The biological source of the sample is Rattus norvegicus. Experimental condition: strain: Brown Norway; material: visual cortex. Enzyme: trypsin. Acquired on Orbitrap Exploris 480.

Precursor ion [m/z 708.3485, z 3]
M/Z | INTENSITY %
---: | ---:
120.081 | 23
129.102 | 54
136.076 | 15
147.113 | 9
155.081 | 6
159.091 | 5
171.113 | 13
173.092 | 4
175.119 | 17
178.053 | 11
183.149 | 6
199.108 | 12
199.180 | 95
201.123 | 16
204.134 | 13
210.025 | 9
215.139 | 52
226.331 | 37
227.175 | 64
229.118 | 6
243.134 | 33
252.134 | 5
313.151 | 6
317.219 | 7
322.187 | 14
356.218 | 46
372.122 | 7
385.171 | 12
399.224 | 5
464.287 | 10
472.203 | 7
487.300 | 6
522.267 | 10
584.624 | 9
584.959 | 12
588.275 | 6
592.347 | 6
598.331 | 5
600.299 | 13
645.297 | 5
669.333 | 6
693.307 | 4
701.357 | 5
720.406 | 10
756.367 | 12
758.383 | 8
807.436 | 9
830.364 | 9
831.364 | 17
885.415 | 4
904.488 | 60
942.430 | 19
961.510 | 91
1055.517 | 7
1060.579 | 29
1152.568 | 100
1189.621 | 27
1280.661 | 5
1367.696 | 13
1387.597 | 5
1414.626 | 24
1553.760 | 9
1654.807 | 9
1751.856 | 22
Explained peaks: 175.119 y1 +R, 322.187 y2 +F, 522.267 y4 +AE, 669.333 y5 +F, 756.367 y6 +S, 885.415 y7 +E, 942.430 y8 +G, 1055.517 y9 +L, 1152.568 y10 +P, 1280.661 y11 +K, 1553.760 y14 +ADS, 1654.807 y15 +T, 1751.856 y16 +P, 584.624 y16^3, 243.134 b2 +EL, 215.139 a2, 385.171 internal PTAD, 472.203 internal PTADS, 600.299 internal PTADSK, 120.081 immonium F, 584.959 y16^3 M+1
Peptide matches:
* ELEPTADSKPLGESFAEFR, high, 99%
Monoisotopic mass: 2122.0219 Da | Precursor mass error: +0.9 ppm | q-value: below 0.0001 | Order taken from the database: E1-L2, A6-S8, A16-E17
Likely interfering peptide: LIEVGPSGAQFLGK [z=2] - 147.113 y1, 204.134 y2, 227.175 b2, 317.219 y3, 356.218 b3, 464.287 y4, 592.347 y5, 720.406 y7, 807.436 y8, 904.488 y9, 961.510 y10, 1060.579 y11, 1189.621 y12